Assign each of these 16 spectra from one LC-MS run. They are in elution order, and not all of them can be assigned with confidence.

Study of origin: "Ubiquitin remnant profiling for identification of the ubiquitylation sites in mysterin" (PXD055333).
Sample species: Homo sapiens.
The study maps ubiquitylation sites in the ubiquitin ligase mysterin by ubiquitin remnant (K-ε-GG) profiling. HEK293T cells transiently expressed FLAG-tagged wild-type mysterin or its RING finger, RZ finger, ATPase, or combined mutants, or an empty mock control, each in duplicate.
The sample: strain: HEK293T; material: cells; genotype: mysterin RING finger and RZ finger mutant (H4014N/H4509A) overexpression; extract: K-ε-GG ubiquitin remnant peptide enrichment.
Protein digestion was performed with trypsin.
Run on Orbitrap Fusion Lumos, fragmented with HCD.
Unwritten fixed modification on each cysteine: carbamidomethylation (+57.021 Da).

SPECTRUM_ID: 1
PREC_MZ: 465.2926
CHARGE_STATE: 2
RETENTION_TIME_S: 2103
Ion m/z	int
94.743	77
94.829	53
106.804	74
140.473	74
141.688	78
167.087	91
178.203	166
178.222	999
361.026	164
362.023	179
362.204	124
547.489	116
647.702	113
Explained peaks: 362.20 = y(3) +TNK
Putative IDs: {"LK(gg)VLTNK": "60%"}

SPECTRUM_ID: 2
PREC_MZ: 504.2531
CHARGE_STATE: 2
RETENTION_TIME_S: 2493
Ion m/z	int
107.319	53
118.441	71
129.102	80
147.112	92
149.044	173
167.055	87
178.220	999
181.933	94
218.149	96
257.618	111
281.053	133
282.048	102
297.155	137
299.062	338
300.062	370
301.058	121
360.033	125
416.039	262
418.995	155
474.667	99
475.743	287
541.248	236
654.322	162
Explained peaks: 147.11 = y(1) +K, 218.15 = y(2) +A, 541.25 = y(4) +CY, 654.32 = y(5) +I, 129.10 = y(1)-H2O
Putative IDs: {"(pyro)-QK(gg)ICYAK": "90%"}
Order taken from the database: Q1-K2, C4-Y5

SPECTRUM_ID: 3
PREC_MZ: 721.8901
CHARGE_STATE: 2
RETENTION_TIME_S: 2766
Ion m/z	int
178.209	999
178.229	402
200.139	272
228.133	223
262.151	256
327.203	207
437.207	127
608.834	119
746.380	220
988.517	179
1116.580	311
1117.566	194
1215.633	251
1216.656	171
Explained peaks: 262.15 = y(2) +SR, 746.38 = y(7), 988.52 = y(8) +K(gg), 1116.58 = y(9) +Q, 1215.63 = y(10) +V, 228.13 = b(2) +NL, 327.20 = b(3) +V, 200.14 = a(2)
Putative IDs: {"NLVQK(gg)AQLGDSR": "90%"}
Order taken from the database: N1-L2, A6-D10, S11-R12

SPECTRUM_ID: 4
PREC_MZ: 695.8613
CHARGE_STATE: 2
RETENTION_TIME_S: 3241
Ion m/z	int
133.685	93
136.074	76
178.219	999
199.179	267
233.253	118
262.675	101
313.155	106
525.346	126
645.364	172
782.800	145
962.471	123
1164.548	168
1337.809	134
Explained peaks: 645.36 = y(6), 962.47 = y(8) +WM, 1164.55 = y(10) +DS, 199.18 = a(2)
Putative IDs: {"LIDSWMGK(gg)GAAK": "80%", "LIDSWMGKGAAK(gg)": "10%"}

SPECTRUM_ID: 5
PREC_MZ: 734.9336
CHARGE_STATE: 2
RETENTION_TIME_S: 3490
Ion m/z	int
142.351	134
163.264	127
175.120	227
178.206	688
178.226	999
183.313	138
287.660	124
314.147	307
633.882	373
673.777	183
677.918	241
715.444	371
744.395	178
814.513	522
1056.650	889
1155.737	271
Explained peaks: 175.12 = y(1) +R, 715.44 = y(6), 814.51 = y(7) +V, 1056.65 = y(8) +K(gg), 1155.74 = y(9) +V, 314.15 = b(3) +GQQ, 633.88 = y(10)-NH3++
Putative IDs: {"GQQVK(gg)VVSQLLR": "90%"}
Order taken from the database: G1-Q3, V7-L11

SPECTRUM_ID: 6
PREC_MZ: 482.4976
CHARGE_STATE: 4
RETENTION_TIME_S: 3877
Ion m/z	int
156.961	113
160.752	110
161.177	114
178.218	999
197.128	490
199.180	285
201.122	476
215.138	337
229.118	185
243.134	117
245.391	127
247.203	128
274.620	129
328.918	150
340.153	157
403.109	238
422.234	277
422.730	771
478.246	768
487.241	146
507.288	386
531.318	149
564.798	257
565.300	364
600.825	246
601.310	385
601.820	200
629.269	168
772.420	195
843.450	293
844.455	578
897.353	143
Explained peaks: 772.42 = y(5), 843.45 = y(6) +A, 422.23 = y(6)++, 507.29 = y(8)++ +GL, 564.80 = y(9)++ +D, 629.27 = b(6), 199.18 = a(2), 478.25 = precursor-NH3++++, 403.11 = int. GDDD
Putative IDs: {"LLGDDDVADGLAFHAK(gg)R": "90%"}
Order taken from the database: L1-D6, V7-A8, G10-L11, F13-R17

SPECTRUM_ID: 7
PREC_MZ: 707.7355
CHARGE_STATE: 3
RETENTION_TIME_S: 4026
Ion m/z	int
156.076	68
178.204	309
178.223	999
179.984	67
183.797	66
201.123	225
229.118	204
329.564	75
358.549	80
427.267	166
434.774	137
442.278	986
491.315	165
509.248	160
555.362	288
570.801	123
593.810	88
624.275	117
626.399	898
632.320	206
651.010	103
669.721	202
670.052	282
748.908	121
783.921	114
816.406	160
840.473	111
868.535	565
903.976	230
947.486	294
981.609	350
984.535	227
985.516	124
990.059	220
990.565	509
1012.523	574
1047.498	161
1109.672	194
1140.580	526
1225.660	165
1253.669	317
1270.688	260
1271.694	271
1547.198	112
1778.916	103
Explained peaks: 442.28 = y(4), 555.36 = y(5) +I, 626.40 = y(6) +A, 868.54 = y(7) +K(gg), 434.77 = y(7)++, 981.61 = y(8) +L, 491.32 = y(8)++, 1109.67 = y(9) +Q, 990.06 = y(17)++, 632.32 = b(6), 816.41 = b(8) +PS, 1012.52 = b(10) +PV, 1140.58 = b(11) +Q, 570.80 = b(11)++, 1253.67 = b(12) +L, 783.92 = b(14)++ +K(gg)A, 840.47 = b(15)++ +I, 984.54 = a(10), 427.27 = int. LK(gg)A, 990.57 = y(17)++ 13C
Putative IDs: {"AAGFERPSPVQLK(gg)AIPLGR": "99%"}
Order taken from the database: G3-R6, P7-S8, P9-V10, P16-R19

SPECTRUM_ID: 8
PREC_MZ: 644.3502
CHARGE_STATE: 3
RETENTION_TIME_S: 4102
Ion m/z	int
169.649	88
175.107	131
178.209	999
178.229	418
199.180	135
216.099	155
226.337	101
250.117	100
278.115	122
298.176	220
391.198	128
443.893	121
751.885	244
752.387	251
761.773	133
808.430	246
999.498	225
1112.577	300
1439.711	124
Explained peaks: 999.50 = y(7), 1112.58 = y(8) +L, 751.89 = y(11)++ +NYI, 808.43 = y(12)++ +L, 752.39 = y(5)-NH3, 298.18 = b(3)-H2O, 175.11 = a(2), 391.20 = int. LNY
Putative IDs: {"TTLLNYILTEQHSK(gg)R": "90%"}
Order taken from the database: T1-L3, N5-I7, T9-R15

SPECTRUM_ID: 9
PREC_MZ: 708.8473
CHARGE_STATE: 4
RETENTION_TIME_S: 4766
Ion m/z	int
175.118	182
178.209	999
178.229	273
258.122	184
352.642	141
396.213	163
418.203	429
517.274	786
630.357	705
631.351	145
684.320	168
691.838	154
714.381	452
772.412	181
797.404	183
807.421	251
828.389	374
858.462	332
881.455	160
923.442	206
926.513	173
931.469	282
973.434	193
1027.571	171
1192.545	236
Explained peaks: 175.12 = y(1) +R, 418.20 = y(3) +QD, 517.27 = y(4) +V, 630.36 = y(5) +L, 858.46 = y(7) +DI, 1192.55 = y(10) +CSS, 828.39 = b(8), 923.44 = b(9)-H2O, 684.32 = int. PNETEL
Putative IDs: {"GSPNETELIESAK(gg)GICSSDILVQDR": "90%"}
Order taken from the database: G1-L8, I9-I15, C16-S18, D19-I20, Q23-D24

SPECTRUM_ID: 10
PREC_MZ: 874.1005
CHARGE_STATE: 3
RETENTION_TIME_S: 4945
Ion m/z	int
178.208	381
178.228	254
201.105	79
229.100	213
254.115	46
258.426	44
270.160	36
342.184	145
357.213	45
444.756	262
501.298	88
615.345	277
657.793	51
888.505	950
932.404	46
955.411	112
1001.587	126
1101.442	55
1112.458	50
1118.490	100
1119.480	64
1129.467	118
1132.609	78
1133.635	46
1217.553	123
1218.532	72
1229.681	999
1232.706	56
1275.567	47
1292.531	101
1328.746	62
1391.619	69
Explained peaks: 888.51 = y(7), 444.76 = y(7)++, 1001.59 = y(8) +L, 501.30 = y(8)++, 1229.68 = y(10) +PM, 615.35 = y(10)++, 1328.75 = y(11) +V, 1129.47 = b(11), 1292.53 = b(12) +Y, 1391.62 = b(13) +V, 254.12 = b(3)-H2O, 1112.46 = b(11)-NH3, 201.11 = int. PM-CO, 229.10 = int. PM, 342.18 = int. PML
Putative IDs: {"SSPLGQNDNSEYVPMLPGK(gg)FLGR": "90%"}
Order taken from the database: S1-E11, P14-M15, P17-R23

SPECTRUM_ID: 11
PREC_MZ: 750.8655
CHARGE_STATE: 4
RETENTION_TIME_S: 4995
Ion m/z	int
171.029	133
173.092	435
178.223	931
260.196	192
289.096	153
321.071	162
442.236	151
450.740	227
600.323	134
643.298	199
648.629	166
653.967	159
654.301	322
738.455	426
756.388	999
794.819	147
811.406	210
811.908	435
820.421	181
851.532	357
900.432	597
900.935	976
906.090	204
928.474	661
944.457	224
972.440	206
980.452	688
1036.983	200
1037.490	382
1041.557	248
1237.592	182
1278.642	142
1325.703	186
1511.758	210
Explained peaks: 260.20 = y(2) +IK, 738.46 = y(6), 851.53 = y(7) +L, 1325.70 = y(10) +CQW, 1511.76 = y(12) +GE, 756.39 = y(12)++, 820.42 = y(13)++ +Q, 900.43 = y(14)++ +C, 980.45 = y(15)++ +C, 653.97 = y(15)+++, 1036.98 = y(16)++ +L, 173.09 = b(2) +TA, 928.47 = b(8), 1041.56 = b(9) +L, 811.91 = y(13)-NH3++, 811.41 = b(7)-H2O, 289.10 = int. CQ, 321.07 = int. CC, 654.30 = y(15)+++ 13C, 900.94 = y(14)++ 13C, 1037.49 = y(16)++ 13C
Putative IDs: {"TALK(gg)EDGVLCCQGECQWLHLDLIK": "90%"}
Order taken from the database: T1-A2, L3-V8, G13-E14, C15-W17, H19-L22, I23-K24

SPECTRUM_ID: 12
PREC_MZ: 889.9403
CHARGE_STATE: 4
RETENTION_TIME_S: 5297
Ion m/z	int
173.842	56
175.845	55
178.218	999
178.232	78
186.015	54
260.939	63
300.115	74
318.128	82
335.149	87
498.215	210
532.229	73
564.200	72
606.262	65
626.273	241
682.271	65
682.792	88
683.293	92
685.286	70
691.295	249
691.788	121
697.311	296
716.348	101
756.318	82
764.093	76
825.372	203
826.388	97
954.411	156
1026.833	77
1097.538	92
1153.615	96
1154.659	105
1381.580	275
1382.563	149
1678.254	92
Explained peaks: 335.15 = y(2) +CR, 498.22 = y(3) +Y, 626.27 = y(4) +Q, 697.31 = y(5) +A, 825.37 = y(6) +Q, 954.41 = y(7) +E, 1381.58 = y(12), 691.30 = y(12)++, 318.13 = b(3) +TSE, 532.23 = b(5) +VD, 716.35 = b(7) +LA, 300.12 = b(3)-H2O
Putative IDs: {"TSEVDLAK(gg)PLVKFIQQTYPSGGEEQAQYCR": "55%", "TSEVDLAKPLVK(gg)FIQQTYPSGGEEQAQYCR": "35%"}

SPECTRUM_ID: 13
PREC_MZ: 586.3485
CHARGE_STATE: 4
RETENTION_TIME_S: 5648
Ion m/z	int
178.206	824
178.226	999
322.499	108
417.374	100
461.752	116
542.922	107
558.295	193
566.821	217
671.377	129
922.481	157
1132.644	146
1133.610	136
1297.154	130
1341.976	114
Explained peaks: 922.48 = y(8), 461.75 = y(8)++, 1132.64 = y(10) +PL, 566.82 = y(10)++, 558.30 = b(5), 671.38 = b(6) +I
Putative IDs: {"RSSINILLSLLPLPHHFGTVK": "60%"}

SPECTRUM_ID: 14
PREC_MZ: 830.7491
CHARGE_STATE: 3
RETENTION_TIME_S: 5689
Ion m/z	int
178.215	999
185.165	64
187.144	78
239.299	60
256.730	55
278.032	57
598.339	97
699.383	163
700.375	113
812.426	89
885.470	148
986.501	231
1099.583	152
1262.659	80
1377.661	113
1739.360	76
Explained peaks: 598.34 = y(4), 699.38 = y(5) +T, 885.47 = y(6) +W, 986.50 = y(7) +T, 1099.58 = y(8) +L, 1262.66 = y(9) +Y, 1377.66 = y(10) +D, 700.38 = b(5), 187.14 = a(2)
Putative IDs: {"TIENK(gg)QDAVDYLTWTFLYR": "90%"}
Order taken from the database: T1-K5, Q6-V9, F16-R19

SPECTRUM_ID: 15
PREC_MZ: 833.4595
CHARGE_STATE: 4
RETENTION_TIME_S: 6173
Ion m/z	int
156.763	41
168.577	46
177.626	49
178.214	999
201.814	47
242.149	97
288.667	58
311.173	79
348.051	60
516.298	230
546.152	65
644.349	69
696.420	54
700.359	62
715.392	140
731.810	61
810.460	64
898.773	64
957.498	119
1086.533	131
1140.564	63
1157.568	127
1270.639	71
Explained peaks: 516.30 = y(4), 644.35 = y(5) +Q, 715.39 = y(6) +A, 957.50 = y(8) +NQ, 1086.53 = y(9) +E, 1157.57 = y(10) +A, 1270.64 = y(11) +L, 242.15 = b(2) +LQ, 1140.56 = y(10)-NH3, 311.17 = b(3)-H2O
Putative IDs: {"LQSLPFALTHLNLK(gg)ALWLAENQAQPMLR": "90%"}
Order taken from the database: L1-Q2, S3-W17, N21-Q22, P25-R28

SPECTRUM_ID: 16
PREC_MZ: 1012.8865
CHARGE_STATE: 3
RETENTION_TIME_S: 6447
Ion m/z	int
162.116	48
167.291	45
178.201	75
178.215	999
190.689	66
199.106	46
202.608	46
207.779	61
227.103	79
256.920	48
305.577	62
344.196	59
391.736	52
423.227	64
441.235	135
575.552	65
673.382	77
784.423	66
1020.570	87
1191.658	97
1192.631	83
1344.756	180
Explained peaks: 1020.57 = y(7), 1344.76 = y(10) +PVQ, 1191.66 = y(19)++, 441.24 = b(4), 423.23 = b(4)-H2O, 344.20 = int. PFV
Putative IDs: {"LTPELTPFVLFTGFEPVQVQQYIK(gg)K": "55%"}